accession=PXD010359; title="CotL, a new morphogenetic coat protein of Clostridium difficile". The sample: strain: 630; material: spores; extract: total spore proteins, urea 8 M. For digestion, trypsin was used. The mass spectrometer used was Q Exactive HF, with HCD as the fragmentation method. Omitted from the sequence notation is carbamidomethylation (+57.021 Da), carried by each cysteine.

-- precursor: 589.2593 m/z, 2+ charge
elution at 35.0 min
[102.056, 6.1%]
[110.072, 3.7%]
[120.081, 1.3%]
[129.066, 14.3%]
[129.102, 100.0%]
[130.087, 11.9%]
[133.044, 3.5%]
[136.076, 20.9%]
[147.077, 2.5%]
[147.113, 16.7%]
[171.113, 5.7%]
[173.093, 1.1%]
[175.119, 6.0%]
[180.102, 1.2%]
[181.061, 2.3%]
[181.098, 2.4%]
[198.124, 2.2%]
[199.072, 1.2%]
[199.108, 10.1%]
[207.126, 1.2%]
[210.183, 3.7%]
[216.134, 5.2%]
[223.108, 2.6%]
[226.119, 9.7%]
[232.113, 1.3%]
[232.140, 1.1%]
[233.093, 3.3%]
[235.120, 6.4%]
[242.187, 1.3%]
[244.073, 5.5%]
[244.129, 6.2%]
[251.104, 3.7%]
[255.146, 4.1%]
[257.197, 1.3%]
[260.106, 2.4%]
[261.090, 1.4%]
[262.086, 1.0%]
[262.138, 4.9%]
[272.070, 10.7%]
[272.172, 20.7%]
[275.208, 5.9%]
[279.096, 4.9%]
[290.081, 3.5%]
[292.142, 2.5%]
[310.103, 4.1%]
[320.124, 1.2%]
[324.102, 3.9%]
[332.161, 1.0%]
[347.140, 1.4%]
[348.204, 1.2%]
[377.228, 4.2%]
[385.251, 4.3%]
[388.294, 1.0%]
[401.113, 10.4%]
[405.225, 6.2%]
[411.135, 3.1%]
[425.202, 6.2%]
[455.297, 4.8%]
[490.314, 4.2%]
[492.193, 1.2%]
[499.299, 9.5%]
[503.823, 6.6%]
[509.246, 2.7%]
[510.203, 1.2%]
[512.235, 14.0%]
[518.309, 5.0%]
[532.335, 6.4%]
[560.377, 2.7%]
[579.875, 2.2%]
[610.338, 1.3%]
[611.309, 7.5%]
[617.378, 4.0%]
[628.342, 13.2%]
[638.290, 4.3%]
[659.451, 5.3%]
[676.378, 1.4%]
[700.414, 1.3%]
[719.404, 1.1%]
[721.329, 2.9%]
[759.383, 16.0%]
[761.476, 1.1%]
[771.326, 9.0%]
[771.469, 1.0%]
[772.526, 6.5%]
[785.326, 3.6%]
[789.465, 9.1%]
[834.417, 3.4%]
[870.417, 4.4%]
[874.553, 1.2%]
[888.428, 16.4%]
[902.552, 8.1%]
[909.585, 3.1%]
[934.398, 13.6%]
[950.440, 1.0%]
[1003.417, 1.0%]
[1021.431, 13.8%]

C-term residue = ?
R, arginine.

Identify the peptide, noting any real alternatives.
ECEMENIPR (confidence 90%)

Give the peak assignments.
102.056  a1
133.044  imm C(cam)
175.119  y1
255.146  y2-NH3
262.086  a2
272.070  b2-H2O
272.172  y2
290.081  b2
401.113  b3-H2O
499.299  y4
611.309  y5-NH3
628.342  y5
759.383  y6
870.417  y7-H2O
888.428  y7

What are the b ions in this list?
b2.